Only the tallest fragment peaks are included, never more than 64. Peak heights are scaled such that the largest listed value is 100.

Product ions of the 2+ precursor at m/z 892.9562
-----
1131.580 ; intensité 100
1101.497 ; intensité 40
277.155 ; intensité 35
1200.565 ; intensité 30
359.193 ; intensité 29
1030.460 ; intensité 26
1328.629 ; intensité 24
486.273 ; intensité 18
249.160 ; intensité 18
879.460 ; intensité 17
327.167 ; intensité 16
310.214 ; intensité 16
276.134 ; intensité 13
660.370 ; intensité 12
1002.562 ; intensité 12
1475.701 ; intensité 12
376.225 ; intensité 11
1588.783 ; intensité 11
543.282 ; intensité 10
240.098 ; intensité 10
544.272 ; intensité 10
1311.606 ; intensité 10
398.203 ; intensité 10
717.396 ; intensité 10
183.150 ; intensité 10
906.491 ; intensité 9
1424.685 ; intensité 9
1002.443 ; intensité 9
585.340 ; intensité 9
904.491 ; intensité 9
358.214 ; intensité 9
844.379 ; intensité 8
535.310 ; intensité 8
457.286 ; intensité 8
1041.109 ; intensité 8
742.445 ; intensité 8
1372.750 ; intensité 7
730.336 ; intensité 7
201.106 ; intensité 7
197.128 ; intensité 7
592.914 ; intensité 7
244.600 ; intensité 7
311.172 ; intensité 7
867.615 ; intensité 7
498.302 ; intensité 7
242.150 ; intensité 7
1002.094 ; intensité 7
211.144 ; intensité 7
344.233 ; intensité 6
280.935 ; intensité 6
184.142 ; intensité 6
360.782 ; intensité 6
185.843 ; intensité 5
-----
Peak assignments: 359.193 [y3]; 544.272 [y5]; 730.336 [y7]; 844.379 [y8]; 1030.460 [y9]; 1101.497 [y10]; 1200.565 [y11]; 1328.629 [y12]; 1475.701 [y13]; 1588.783 [y14]; 197.128 [b2]; 310.214 [b3]; 457.286 [b4]; 585.340 [b5]; 1311.606 [y12-NH3]; 358.214 [internal PLF]; 486.273 [internal PLFQ]
ID: VPLFQVAWNDAANPDK (confidence 99%)
Modifications: none; Molecular formula: C82H121N21O24; Cleavages seen: 10 of 15; Protein's organism: Saccharomyces cerevisiae; Peptide ends: one end was not made by the enzyme; Residues whose order the peaks leave open: V1-P2, D10-A11, A12-N13, P14-K16

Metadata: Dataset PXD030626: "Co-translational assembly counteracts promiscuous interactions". The material is from Saccharomyces cerevisiae. Recorded for this sample: material: affinity pull-down eluate. The digest was prepared with trypsin. The instrument in this experiment was Orbitrap Fusion Lumos. Processing: isotope clusters collapsed and converted to charge 1; other peaks left as measured.